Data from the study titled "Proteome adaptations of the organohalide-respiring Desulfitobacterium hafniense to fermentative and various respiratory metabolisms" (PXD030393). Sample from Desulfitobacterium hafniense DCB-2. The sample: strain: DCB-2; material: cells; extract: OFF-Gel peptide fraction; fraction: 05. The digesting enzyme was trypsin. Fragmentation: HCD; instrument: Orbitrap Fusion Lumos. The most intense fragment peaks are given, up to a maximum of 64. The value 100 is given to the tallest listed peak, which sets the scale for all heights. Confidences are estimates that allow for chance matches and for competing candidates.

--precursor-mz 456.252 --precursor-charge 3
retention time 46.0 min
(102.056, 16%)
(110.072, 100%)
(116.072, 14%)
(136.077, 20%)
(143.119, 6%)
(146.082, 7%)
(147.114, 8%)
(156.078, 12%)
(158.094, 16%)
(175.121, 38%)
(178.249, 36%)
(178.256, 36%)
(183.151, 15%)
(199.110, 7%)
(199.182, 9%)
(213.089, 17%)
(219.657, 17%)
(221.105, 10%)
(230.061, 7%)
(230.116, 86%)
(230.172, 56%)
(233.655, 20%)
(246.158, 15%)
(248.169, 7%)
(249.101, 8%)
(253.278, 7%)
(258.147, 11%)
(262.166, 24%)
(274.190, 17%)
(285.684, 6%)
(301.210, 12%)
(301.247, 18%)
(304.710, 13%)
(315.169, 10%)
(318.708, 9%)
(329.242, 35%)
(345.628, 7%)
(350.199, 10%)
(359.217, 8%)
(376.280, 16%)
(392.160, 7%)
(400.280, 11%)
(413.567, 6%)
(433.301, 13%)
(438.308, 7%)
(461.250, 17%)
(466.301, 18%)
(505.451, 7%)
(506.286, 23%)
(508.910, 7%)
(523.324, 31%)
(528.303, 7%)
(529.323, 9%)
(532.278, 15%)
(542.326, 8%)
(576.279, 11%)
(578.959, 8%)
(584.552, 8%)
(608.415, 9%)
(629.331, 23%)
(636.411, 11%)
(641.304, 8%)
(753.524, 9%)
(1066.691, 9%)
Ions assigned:
- y1 +R, 175.12
- y2 +V, 274.19
- y4 +EE, 532.28
- y5 +P, 629.33
- y5++, 315.17
- b1 +[+229.1629]-V, 329.24
- b2 +H, 466.30
- b2++, 233.66
- b3 +G, 523.32
- b3++, 262.17
- y1-NH3, 158.09
- a1, 301.25
- a2, 438.31
- imm E, 102.06
- imm H, 110.07
- cleaved tag, 230.17
Best candidate: [+229.1629]-VHGNTPEEVR
Probability correct: 99%
Molecular formula: C55[13C]4H96N17[15N]O19
Calculated monoisotopic mass: 1365.7204 Da
Share of listed intensity explained: 41%
Backbone bonds with an ion: 7 of 9
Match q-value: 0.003
Protein: NADPH-dependent FMN reductase (Dhaf_2588, B8FVA6)
Protein positions: 155-164
Taxon: Desulfitobacterium hafniense
Precursor neutral mass: 1365.734 Da